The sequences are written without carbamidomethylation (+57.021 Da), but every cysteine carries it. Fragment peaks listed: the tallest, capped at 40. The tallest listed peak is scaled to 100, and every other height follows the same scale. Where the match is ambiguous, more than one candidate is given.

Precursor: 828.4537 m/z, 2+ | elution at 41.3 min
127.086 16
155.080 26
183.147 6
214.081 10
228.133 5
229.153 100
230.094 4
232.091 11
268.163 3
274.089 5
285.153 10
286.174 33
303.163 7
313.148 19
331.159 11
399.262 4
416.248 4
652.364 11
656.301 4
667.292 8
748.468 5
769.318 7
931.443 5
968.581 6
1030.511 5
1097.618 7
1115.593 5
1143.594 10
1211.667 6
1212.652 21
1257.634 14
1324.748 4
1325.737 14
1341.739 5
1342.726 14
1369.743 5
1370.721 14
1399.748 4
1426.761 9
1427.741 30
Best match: SGSVIDQ[+0.9840]SRVLNLGPI
Posterior probability: 99%
Modifications: deamidation on Q7
Molecular formula: C71H122N20O25
Theoretical neutral mass: 1654.8890 Da
Intensity explained: 83%
Bond coverage: 11 of 15
Protein: Uromodulin (UMOD, P07911)
Residues: 589-604
Organism: Homo sapiens
Residues whose order the peaks leave open: S1-S3, S8-R9, P15-I16
Labelled peaks:
m/z 127.086: int GP-CO
m/z 155.080: int GP
m/z 214.081: b3-H2O
m/z 228.133: int LN
m/z 229.153: y2
m/z 232.091: b3
m/z 268.163: y3-H2O
m/z 285.153: int NLG
m/z 286.174: y3
m/z 303.163: a4
m/z 313.148: b4-H2O
m/z 331.159: b4
m/z 399.262: y4
m/z 931.443: b9
m/z 968.581: y9
m/z 1030.511: b10
m/z 1097.618: y10
m/z 1115.593: a11
m/z 1143.594: b11
m/z 1212.652: y11
m/z 1257.634: b12
m/z 1325.737: y12
m/z 1342.726: a13
m/z 1370.721: b13
m/z 1399.748: a14
m/z 1427.741: b14

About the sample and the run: Sample from Homo sapiens. Sample details: material: urine; clinical group: healthy; extract: endogenous peptide fraction (ultrafiltrate); fraction: fraction 6; method: LC-MS/MS, Q Exactive. The fragments were produced by HCD.